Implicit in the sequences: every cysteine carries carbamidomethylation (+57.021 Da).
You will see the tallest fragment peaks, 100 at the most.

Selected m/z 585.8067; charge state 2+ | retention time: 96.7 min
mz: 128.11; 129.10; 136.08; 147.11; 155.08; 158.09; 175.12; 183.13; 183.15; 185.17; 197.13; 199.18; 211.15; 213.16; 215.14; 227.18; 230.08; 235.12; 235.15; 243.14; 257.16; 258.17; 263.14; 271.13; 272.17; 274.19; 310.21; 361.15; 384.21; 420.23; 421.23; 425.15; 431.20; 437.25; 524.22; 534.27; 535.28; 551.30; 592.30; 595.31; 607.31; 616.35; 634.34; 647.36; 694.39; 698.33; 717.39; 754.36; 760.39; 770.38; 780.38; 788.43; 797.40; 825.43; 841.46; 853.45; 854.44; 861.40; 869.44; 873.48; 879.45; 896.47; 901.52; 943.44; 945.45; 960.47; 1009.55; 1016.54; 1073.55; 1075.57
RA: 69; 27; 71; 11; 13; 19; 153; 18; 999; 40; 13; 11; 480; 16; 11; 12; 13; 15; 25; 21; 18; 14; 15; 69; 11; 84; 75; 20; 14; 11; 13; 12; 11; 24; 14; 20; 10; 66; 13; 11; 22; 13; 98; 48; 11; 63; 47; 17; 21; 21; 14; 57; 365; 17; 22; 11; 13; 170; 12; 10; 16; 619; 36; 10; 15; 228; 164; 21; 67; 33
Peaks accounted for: Imm-Y at 136.08, y1-NH3 at 158.09, y1 at 175.12, a2 at 183.15, int(IV-CO) at 185.17, b2 at 211.15, int(IV) at 213.16, int(VY-CO) at 235.15, y2-NH3 at 257.16, int(VY) at 263.14, y2 at 274.19, b3 at 310.21, y3-NH3 at 420.23, int(YM(+15.99)N) at 425.15, y6++ at 431.20, y3 at 437.25, int(VYM(+15.99)N) at 524.22, y4-NH3 at 534.27, y4 at 551.30, y5-CH4SO at 634.34, y5 at 698.33, y6-CH4SO at 797.40, y6 at 861.40, y7-CH4SO at 896.47, y7-NH3 at 943.44, y7 at 960.47, y8-CH4SO at 1009.55, y8 at 1073.55
Likeliest peptide: PIVYM(+15.99)NYVR
How sure: 0.99
Mass error: +7.3 ppm
Intensity explained: 82%
Bond coverage: 8 of 8
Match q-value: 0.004
Protein's organism: Bombyx mori
Observed mass: 1169.599 Da
Specificity: one end was not made by the enzyme
Stretches of unproven order: none

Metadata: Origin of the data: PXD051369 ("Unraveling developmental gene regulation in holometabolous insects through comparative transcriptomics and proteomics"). Sample source (organism): Bombyx mori. The sample: material: whole animal; time: egg, freshly laid (white); stage: egg. Protease used: trypsin. Recorded with HCD fragmentation (instrument: Orbitrap Exploris 480).